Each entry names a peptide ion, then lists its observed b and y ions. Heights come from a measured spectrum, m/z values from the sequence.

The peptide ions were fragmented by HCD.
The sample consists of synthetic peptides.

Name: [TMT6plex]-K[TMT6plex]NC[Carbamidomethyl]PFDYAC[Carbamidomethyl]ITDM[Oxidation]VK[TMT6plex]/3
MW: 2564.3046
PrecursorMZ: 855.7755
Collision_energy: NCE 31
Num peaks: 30
351.239 2 b2 2+
376.276 38 y1
431.254 10 b3 2+
475.344 12 y2
479.781 2 b4 2+
553.315 9 b5 2+
556.288 2 y7 2+
587.428 3 b1
610.829 100 b6 2+
622.380 11 y3
692.360 35 b7 2+
701.471 2 b2
727.879 43 b8 2+
737.406 15 y4
807.894 49 b9 2+
838.454 27 y5
861.502 4 b3
864.436 22 b10 2+
914.960 11 b11 2+
951.538 8 y6
972.473 22 b12 2+
1045.991 4 b13 2+
1095.525 6 b14 2+
1111.569 9 y7
1182.606 6 y8
1220.650 9 b6
1345.669 9 y9
1383.713 3 b7
1454.750 6 b8
1460.696 2 y10

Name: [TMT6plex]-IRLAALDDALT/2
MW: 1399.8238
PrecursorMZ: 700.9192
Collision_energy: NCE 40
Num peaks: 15
120.066 3 y1
233.150 3 y2
343.254 2 b1
377.760 4 b5 2+
434.303 4 b6 2+
491.816 24 b7 2+
499.355 3 b2
549.329 100 b8 2+
584.848 15 b9 2+
683.477 1 b4
754.514 4 b5
867.598 2 b6
982.625 6 b7
1097.652 25 b8
1168.689 5 b9

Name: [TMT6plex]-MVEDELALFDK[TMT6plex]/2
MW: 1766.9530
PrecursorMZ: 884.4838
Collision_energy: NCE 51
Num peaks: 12
361.211 100 b1
376.276 35 y1
460.279 28 b2
491.303 6 y2
589.322 22 b3
590.327 5 y8 2+
638.371 4 y3
704.349 80 b4
751.455 2 y4
833.391 35 b5
946.475 7 b6
1017.512 1 b7

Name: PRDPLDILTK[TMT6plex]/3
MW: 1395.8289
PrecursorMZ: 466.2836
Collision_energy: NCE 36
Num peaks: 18
185.098 1 b3 2+
233.624 2 b4 2+
239.165 2 y2 2+
254.161 5 b2
290.166 1 b5 2+
347.680 18 b6 2+
369.188 12 b3
376.276 32 y1
466.241 4 b4
466.305 11 y6 2+
477.323 81 y2
579.325 5 b5
590.407 23 y3
694.352 100 b6
703.492 2 y4
807.436 23 b7
818.518 2 y5
920.520 2 b8

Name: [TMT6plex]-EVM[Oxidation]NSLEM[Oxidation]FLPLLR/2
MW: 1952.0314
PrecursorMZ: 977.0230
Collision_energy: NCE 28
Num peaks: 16
175.119 64 y1
288.203 10 y2
359.213 76 b1
401.287 4 y3
458.281 60 b2
498.340 100 y4
605.317 18 b3
611.424 19 y5
719.360 12 b4
758.492 9 y6
905.528 19 y7
919.476 11 b6
1034.570 7 y8
1048.518 16 b7
1147.654 4 y9
1455.706 13 b10

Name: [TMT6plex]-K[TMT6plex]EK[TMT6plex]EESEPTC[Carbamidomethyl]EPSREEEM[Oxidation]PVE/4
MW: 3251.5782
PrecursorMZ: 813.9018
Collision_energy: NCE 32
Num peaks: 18
148.060 10 y1
247.129 6 y2
344.182 39 y3
516.634 10 b7 3+
548.985 6 b8 3+
582.668 8 b9 3+
601.889 2 b4 2+
636.011 6 b10 3+
666.411 6 b5 2+
679.026 22 b11 3+
774.448 22 b7 2+
873.498 2 b9 2+
878.449 8 b16 3+
921.463 75 b17 3+
953.513 4 b10 2+
970.475 100 b18 3+
1018.035 8 b11 2+
1218.531 2 y10

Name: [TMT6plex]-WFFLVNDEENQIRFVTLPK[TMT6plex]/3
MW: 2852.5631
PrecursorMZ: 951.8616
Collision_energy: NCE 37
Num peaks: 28
376.276 24 y1
416.250 52 b1
473.328 100 y2
545.353 3 y7 2+
563.318 35 b2
586.413 11 y3
601.895 6 y8 2+
665.924 3 y9 2+
687.460 18 y4
710.386 34 b3
722.945 15 y10 2+
786.529 7 y5
787.467 10 y11 2+
823.470 32 b4
851.988 32 y12 2+
909.502 5 y13 2+
922.539 21 b5
933.597 8 y6
960.994 5 b13 2+
966.523 13 y14 2+
1016.057 11 y15 2+
1036.582 6 b6
1084.062 6 b15 2+
1134.586 3 b16 2+
1146.134 11 y17 2+
1151.609 10 b7
1219.668 10 y18 2+
1280.651 3 b8

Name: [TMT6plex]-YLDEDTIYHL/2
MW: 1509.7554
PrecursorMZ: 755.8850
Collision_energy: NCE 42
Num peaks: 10
269.161 60 y2
393.234 30 b1
432.224 6 y3
506.318 18 b2
621.345 51 b3
750.387 19 b4
865.414 100 b5
966.462 52 b6
1079.546 11 b7
1242.609 1 b8

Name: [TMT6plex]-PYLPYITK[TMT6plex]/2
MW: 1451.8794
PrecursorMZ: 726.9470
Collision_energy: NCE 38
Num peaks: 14
327.223 3 b1
376.276 32 y1
477.323 41 y2
490.286 100 b2
590.407 20 y3
603.370 71 b3
700.423 3 b4
753.471 8 y4
850.524 85 y5
863.486 10 b5
963.608 9 y6
976.570 5 b6
1077.618 2 b7
1126.671 2 y7

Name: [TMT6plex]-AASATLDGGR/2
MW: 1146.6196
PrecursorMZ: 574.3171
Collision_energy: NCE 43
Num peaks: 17
175.119 31 y1
232.140 1 y2
289.162 100 y3
301.207 20 b1
372.244 12 b2
404.189 5 y4
459.276 12 b3
517.273 3 y5
530.314 19 b4
618.321 2 y6
631.361 23 b5
689.358 3 y7
744.445 3 b6
776.390 4 y8
847.427 7 y9
859.472 16 b7
916.494 1 b8

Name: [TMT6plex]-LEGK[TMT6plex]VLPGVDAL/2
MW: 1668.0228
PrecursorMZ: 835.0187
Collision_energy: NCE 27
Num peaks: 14
343.254 5 b1
472.297 8 b2
549.868 54 b6 2+
571.309 46 y6
598.394 5 b7 2+
626.905 8 b8 2+
676.439 38 b9 2+
684.393 6 y7
733.953 100 b10 2+
769.471 36 b11 2+
886.576 1 b4
985.645 4 b5
1098.729 13 b6
1197.740 1 y10